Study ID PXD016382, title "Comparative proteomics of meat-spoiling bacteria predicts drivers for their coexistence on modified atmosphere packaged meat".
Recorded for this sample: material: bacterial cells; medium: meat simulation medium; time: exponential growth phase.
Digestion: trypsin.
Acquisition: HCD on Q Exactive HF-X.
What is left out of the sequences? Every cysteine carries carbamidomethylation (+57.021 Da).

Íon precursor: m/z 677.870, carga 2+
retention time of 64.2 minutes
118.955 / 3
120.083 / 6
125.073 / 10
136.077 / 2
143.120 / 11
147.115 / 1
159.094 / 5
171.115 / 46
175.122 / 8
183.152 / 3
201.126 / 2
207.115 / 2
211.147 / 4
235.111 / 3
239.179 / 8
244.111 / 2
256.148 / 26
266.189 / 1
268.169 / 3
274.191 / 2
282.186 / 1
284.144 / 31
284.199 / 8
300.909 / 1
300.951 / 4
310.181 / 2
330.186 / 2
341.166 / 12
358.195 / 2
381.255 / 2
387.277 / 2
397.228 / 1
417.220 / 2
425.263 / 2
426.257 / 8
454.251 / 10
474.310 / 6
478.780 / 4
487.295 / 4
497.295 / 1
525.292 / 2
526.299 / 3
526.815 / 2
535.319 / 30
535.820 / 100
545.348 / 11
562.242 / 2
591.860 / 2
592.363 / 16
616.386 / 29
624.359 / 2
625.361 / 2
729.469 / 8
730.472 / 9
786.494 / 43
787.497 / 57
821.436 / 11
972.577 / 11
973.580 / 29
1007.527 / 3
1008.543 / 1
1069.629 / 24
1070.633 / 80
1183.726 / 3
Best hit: FSLSVPFMDALK
Confidence in the match: high
Next best: none found
Modifications: none
Bonds covered: 4 of 11
Precursor neutral mass: 1353.725 Da
Stretches of unproven order: F1-S2, S4-V5, P6-L11
Marked peaks:
118.955 / 3 = unassigned
120.083 / 6 = imm F
125.073 / 10 = unassigned
136.077 / 2 = unassigned
143.120 / 11 = unassigned
147.115 / 1 = y1
159.094 / 5 = unassigned
171.115 / 46 = unassigned
175.122 / 8 = unassigned
183.152 / 3 = unassigned
201.126 / 2 = unassigned
207.115 / 2 = a2
211.147 / 4 = unassigned
235.111 / 3 = b2
239.179 / 8 = unassigned
244.111 / 2 = unassigned
256.148 / 26 = unassigned
266.189 / 1 = unassigned
268.169 / 3 = unassigned
274.191 / 2 = unassigned
282.186 / 1 = unassigned
284.144 / 31 = unassigned
284.199 / 8 = unassigned
300.909 / 1 = unassigned
300.951 / 4 = unassigned
310.181 / 2 = unassigned
330.186 / 2 = b3-H2O
341.166 / 12 = unassigned
358.195 / 2 = unassigned
381.255 / 2 = unassigned
387.277 / 2 = unassigned
397.228 / 1 = unassigned
417.220 / 2 = b4-H2O
425.263 / 2 = unassigned
426.257 / 8 = unassigned
454.251 / 10 = unassigned
474.310 / 6 = unassigned
478.780 / 4 = unassigned
487.295 / 4 = unassigned
497.295 / 1 = unassigned
525.292 / 2 = unassigned
526.299 / 3 = unassigned
526.815 / 2 = unassigned
535.319 / 30 = unassigned
535.820 / 100 = unassigned
545.348 / 11 = unassigned
562.242 / 2 = unassigned
591.860 / 2 = unassigned
592.363 / 16 = unassigned
616.386 / 29 = unassigned
624.359 / 2 = unassigned
625.361 / 2 = unassigned
729.469 / 8 = unassigned
730.472 / 9 = unassigned
786.494 / 43 = unassigned
787.497 / 57 = unassigned
821.436 / 11 = y7
972.577 / 11 = unassigned
973.580 / 29 = unassigned
1007.527 / 3 = y9
1008.543 / 1 = unassigned
1069.629 / 24 = unassigned
1070.633 / 80 = unassigned
1183.726 / 3 = unassigned